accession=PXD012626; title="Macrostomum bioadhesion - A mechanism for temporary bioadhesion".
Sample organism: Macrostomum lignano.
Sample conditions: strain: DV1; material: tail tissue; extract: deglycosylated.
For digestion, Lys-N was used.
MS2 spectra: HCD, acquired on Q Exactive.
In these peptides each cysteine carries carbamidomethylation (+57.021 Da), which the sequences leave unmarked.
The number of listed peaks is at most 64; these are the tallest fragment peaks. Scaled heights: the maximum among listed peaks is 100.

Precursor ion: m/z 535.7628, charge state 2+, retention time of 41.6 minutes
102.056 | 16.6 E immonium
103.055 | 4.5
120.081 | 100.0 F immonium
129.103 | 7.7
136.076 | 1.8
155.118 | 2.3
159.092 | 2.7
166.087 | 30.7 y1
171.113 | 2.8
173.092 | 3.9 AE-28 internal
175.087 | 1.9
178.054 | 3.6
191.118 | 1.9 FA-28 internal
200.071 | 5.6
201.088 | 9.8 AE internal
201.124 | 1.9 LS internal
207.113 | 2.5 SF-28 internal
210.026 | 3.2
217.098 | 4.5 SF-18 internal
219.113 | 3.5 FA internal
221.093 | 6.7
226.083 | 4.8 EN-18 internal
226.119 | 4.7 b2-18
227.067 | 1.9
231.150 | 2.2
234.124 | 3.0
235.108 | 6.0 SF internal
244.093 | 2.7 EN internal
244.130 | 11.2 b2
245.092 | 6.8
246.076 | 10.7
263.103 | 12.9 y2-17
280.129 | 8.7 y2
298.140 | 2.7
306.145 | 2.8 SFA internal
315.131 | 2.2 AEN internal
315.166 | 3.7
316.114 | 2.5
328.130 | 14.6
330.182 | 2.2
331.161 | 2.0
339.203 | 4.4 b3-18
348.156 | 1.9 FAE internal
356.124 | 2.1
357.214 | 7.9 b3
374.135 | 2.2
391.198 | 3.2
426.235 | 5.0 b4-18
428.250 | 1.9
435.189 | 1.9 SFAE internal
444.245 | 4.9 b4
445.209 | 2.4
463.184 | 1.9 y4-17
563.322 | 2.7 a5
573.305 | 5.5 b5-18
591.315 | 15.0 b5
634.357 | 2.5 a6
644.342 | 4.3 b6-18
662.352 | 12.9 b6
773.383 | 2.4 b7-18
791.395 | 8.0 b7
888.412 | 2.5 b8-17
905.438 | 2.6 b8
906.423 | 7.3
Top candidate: KDLSFAENF
Confidence in the match: 99%
Other candidates: none close
Monoisotopic mass: 1069.5080 Da
Precursor error: +2.8 ppm
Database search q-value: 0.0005
Protein match: ADP/ATP translocase (BOX15_Mlig015634g1, A0A267FYQ0)
Protein positions: 9-17
Organism: Macrostomum lignano
Residues the ladder does not order: K1-D2